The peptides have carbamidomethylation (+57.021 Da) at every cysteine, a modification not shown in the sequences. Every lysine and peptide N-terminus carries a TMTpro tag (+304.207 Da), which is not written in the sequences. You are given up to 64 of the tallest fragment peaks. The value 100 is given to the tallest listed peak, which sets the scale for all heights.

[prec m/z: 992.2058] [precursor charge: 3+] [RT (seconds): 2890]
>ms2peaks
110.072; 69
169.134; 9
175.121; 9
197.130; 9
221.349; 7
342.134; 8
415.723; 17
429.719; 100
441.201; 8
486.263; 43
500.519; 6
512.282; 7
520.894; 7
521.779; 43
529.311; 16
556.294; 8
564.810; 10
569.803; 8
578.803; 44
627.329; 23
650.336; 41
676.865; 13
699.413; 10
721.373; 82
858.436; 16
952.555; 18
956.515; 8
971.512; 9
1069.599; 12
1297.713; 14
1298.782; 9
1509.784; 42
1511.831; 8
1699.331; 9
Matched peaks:
* 175.121 = y1 +R
* 529.311 = y5
* 699.413 = y7 +AV
* 956.515 = y9 +QE
* 1069.599 = y10 +L
* 1297.713 = y12 +EV
* 1509.784 = y14 +PD
* 650.336 = b3 +ETD
* 721.373 = b4 +A
* 858.436 = b5 +H
* 429.719 = b5²⁺
* 971.512 = b6 +L
* 486.263 = b6²⁺
* 521.779 = b7²⁺ +A
* 578.803 = b8²⁺ +N
* 627.329 = b9²⁺ +P
* 676.865 = b10²⁺ +V
* 512.282 = y5-NH3
* 569.803 = b8-H2O²⁺
* 169.134 = PV-CO internal
* 197.130 = PV internal
* 441.201 = PDEV internal
* 110.072 = H immonium
Match: ETDAHLANPVLPDEVLQEAVPGSIR (confident, 99%)
Formula: C124[13C]7H213N33[15N]2O43
Theoretical neutral mass: 2973.5732 Da
Precursor error: +7.5 ppm
Share of listed intensity explained: 86%
Cleavages seen: 15 of 24
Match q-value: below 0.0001
From protein: General transcription and DNA repair factor IIH helicase subunit XPD (Ercc2, O08811)
Taxon: Mus musculus
Order taken from the database: E1-D3, P12-D13, E14-V15, Q17-E18, A19-V20, P21-I24

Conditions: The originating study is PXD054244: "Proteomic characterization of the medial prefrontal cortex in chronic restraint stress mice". Sample species: Mus musculus. The proteins were cleaved with trypsin. The measurements were made on Orbitrap Fusion Lumos.